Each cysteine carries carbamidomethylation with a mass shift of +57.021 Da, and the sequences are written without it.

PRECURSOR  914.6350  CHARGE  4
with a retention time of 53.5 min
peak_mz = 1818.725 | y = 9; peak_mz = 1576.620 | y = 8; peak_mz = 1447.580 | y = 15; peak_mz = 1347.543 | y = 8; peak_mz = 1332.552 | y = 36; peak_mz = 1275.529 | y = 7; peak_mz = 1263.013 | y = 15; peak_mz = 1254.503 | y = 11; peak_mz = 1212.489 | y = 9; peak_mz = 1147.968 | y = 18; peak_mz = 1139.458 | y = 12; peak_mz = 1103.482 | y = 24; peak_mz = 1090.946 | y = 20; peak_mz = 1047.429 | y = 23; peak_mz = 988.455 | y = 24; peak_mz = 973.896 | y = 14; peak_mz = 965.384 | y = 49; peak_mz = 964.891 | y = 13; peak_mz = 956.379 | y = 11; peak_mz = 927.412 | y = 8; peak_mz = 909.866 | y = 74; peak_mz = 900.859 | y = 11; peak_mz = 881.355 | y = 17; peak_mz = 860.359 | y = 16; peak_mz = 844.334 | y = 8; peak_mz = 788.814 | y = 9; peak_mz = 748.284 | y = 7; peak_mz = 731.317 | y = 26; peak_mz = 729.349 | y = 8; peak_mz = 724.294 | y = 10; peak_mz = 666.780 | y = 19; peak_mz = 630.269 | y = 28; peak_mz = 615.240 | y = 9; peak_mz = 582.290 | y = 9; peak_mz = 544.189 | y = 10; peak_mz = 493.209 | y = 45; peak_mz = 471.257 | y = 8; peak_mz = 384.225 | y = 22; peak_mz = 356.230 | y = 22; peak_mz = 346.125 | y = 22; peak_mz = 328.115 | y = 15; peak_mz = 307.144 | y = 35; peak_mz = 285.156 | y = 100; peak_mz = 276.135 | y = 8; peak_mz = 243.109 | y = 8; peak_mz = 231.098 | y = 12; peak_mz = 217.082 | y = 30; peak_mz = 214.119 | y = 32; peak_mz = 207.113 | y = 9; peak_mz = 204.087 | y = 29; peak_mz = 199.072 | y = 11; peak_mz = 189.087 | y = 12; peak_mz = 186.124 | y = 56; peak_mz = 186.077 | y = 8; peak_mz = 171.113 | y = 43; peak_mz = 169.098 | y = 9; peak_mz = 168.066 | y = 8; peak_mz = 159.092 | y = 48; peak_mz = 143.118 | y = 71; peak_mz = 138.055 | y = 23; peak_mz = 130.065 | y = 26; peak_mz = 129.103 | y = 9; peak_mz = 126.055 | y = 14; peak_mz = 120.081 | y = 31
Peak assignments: 307.144 (y2 +CK), 493.209 (y4 +GE), 630.269 (y5 +H), 731.317 (y6 +T), 860.359 (y7 +E), 988.455 (y8 +K), 1103.482 (y9 +D), 1275.529 (y11 +GD), 1332.552 (y12 +G), 666.780 (y12^2), 1447.580 (y13 +D), 724.294 (y13^2), 1576.620 (y14 +E), 788.814 (y14^2), 881.355 (y16^2 +GQ), 1818.725 (y17 +G), 909.866 (y17^2), 973.896 (y18^2 +Q), 1047.429 (y19^2 +F), 1090.946 (y20^2 +S), 1147.968 (y21^2 +N), 1212.489 (y22^2 +E), 1263.013 (y23^2 +T), 171.113 (b2 +AV), 285.156 (b3 +N), 384.225 (b4 +V), 471.257 (b5 +S), 729.349 (b7 +EE), 129.103 (y1-H2O), 844.334 (y15-NH3^2), 900.859 (y17-H2O^2), 964.891 (y18-H2O^2), 965.384 (y18-NH3^2), 1139.458 (y21-NH3^2), 1254.503 (y23-NH3^2), 1347.543 (y24-NH3^2), 582.290 (b6-H2O), 927.412 (b9-H2O), 143.118 (a2), 356.230 (a4), 186.124 (int. VN-CO), 189.087 (int. SE-CO), 199.072 (int. SE-H2O), 214.119 (int. VN), 217.082 (int. SE), 231.098 (int. TE), 243.109 (int. QGG), 276.135 (int. FQ), 328.115 (int. SEE-H2O), 346.125 (int. SEE), 120.081 (imm. F), 159.092 (imm. W)
Matches: {"AVNVSEESEWTENSFQGGQEDGGDDKETHGECK": "almost certain, 99%"}
Modified residues: only the fixed ones | Precursor mass error: +5.0 ppm | Matched intensity: 88% | Bond coverage: 24 of 32 | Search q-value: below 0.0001 | From protein: Protein phosphatase 1E (Ppm1e, Q80TL0) | Residues: 491-523 | Neutral mass: 3654.511 Da | Residues the ladder does not order: A1-V2, S8-W10, G18-Q19, G23-D24, G30-E31, C32-K33

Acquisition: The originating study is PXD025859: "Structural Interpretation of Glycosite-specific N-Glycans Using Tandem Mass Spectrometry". Proteins were subjected to digestion with trypsin. Fragmentation was carried out by HCD, with Orbitrap Fusion Lumos as the instrument.